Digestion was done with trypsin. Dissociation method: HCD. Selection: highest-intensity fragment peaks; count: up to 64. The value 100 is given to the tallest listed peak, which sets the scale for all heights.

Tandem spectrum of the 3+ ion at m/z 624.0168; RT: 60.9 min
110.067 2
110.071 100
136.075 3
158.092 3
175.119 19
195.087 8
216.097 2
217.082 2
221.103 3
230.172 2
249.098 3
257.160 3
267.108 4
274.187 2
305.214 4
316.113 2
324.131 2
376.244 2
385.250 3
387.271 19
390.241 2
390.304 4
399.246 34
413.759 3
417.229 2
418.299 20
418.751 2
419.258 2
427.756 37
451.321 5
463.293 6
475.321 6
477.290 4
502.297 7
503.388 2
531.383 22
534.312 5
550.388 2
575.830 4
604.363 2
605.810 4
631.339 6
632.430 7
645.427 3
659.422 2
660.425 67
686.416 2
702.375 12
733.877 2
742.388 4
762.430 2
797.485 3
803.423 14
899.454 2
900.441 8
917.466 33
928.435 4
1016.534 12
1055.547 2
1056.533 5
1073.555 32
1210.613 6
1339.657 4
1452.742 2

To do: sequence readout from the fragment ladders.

A precursor at m/z 624.0168 with charge 3+ means a neutral mass of 1869.029 Da.

y ladder (C-terminus first), start = water + proton (19.018):
y1 175.119: +156.101 = R
y2 274.187: +99.068 = V
y3 387.271: +113.084 = L/I
y4 502.297: +115.026 = D
y5 631.339: +129.042 = E
y6 702.375: +71.036 = A
y7 803.423: +101.048 = T
y8 917.466: +114.043 = N
y9 1016.534: +99.068 = V
y10 1073.555: +57.021 = G
y11 1210.613: +137.058 = H
y12 1339.657: +129.044 = E
y13 1452.742: +113.085 = L/I
Last y ion to MH+: 417.29 = L/I with the terminal +304.21

The b series goes from the N-terminus, and its starting value is a proton (1.007):
b1 418.299: +417.292 = L/I with the terminal +304.21
b2 531.383: +113.084 = L/I
b3 660.425: +129.042 = E
b4 797.485: +137.060 = H

The peptide (tmtpro)-LIEHGVNTAEDLVR is the match, with a theoretical mass of 1869.028 Da. Note that the steps do not separate L from I.

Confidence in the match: 99%
Ions assigned: 110.071 H immonium, 158.092 y1-NH3, 175.119 y1, 195.087 internal-HG, 216.097 internal-NT, 249.098 internal-EH-H2O, 257.160 y2-NH3, 267.108 internal-EH, 274.187 y2, 305.214 whole tag, 316.113 internal-AED, 324.131 internal-EHG, 387.271 y3, 390.241 b4-H2O(2+), 390.304 a1, 399.246 b4(2+), 418.299 b1, 418.751 b5-H2O(2+), 427.756 b5(2+), 477.290 b6(2+), 502.297 y4, 503.388 a2, 531.383 b2, 534.312 b7(2+), 575.830 b8-H2O(2+), 605.810 y11(2+), 631.339 y5, 632.430 a3, 660.425 b3, 702.375 y6, 733.877 b11-NH3(2+), 742.388 b11(2+), 797.485 b4, 803.423 y7, 899.454 y8-H2O, 900.441 y8-NH3, 917.466 y8, 1016.534 y9, 1055.547 y10-H2O, 1056.533 y10-NH3, 1073.555 y10, 1210.613 y11, 1339.657 y12, 1452.742 y13